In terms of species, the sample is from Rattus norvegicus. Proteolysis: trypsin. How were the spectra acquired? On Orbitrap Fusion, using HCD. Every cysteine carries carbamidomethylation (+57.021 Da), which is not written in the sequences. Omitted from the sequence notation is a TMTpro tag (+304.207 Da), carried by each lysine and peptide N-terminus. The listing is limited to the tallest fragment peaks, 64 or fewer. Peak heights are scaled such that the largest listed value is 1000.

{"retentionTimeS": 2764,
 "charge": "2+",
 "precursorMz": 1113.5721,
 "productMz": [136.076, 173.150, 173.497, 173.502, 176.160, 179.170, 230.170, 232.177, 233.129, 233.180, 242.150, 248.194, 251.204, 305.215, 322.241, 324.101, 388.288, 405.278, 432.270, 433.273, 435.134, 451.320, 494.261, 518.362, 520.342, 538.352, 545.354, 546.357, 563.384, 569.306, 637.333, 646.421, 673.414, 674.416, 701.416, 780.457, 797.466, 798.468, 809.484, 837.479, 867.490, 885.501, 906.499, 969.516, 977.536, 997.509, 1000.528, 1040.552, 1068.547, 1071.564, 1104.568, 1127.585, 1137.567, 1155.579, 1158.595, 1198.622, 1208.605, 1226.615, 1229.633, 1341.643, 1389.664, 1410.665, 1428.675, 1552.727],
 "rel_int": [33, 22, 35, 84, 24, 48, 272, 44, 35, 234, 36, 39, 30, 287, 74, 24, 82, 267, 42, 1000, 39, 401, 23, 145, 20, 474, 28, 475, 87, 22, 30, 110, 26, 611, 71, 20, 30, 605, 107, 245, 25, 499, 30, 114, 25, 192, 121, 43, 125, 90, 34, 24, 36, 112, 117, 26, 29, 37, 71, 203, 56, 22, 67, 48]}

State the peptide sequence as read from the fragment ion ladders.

Precursor: m/z 1113.5721; charge: 2+; neutral mass: 2225.130 Da.

y series from the C-terminal end, starting value H2O + H+ (19.018):
y1 451.320: +432.302 = K(+304.21)
y2 538.352: +87.032 = S
y3 701.416: +163.064 = Y
y4 798.468: +97.052 = P
y5 885.501: +87.033 = S
y6 1000.528: +115.027 = D
y7 1071.564: +71.036 = A
y8 1158.595: +87.031 = S
y9 1229.633: +71.038 = A
y10 1389.664: +160.031 = C(+57.02)
y11 1552.727: +163.063 = Y
From the last y ion to the intact peptide (MH+): 673.41 = an open gap

b ladder, starting at 1.007 for a proton, read from the N-terminus:
b1 433.273: +432.266 = Q with the terminal +304.21
b2 546.357: +113.084 = L/I
b3 674.416: +128.059 = Q
b4 837.479: +163.063 = Y
b5 997.509: +160.030 = C(+57.02)
b6 1068.547: +71.038 = A
b7 1155.579: +87.032 = S
b8 1226.615: +71.036 = A
b9 1341.643: +115.028 = D
b10 1428.675: +87.032 = S

This spectrum was matched to QLQYCASADSPYSK, which has a computed mass of 2225.128 Da. These steps cannot tell L from I.

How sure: firm
Matched peaks:
- 136.076: Y immonium
- 242.150: internal LQ
- 305.215: whole tag
- 324.101: internal YC
- 405.278: a1
- 433.273: b1
- 451.320: y1
- 518.362: a2
- 520.342: y2-H2O
- 538.352: y2
- 546.357: b2
- 646.421: a3
- 674.416: b3
- 701.416: y3
- 780.457: y4-H2O
- 798.468: y4
- 809.484: a4
- 837.479: b4
- 867.490: y5-H2O
- 885.501: y5
- 969.516: a5
- 997.509: b5
- 1000.528: y6
- 1040.552: a6
- 1068.547: b6
- 1071.564: y7
- 1104.568: parent-H2O 2+
- 1127.585: a7
- 1137.567: b7-H2O
- 1155.579: b7
- 1158.595: y8
- 1198.622: a8
- 1208.605: b8-H2O
- 1226.615: b8
- 1229.633: y9
- 1341.643: b9
- 1389.664: y10
- 1410.665: b10-H2O
- 1428.675: b10
- 1552.727: y11